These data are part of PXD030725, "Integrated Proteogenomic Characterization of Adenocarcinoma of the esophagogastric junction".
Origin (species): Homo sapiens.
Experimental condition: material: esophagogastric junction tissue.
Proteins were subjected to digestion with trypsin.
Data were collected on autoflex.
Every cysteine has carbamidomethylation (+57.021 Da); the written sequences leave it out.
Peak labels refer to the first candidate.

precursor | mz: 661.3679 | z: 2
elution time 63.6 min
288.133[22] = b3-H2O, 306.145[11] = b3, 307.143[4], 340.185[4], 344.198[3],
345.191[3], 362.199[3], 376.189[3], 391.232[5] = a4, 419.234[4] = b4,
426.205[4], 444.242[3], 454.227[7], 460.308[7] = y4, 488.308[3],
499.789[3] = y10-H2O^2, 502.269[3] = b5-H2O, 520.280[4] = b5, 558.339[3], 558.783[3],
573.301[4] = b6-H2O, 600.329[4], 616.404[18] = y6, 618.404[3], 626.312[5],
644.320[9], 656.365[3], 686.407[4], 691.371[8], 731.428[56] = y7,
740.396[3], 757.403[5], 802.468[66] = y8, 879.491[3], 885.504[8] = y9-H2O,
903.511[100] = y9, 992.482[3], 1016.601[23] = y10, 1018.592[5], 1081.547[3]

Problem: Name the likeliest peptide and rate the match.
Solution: ASFITAN(deam)GVSLLK
Match confidence: confident
Next best: nothing close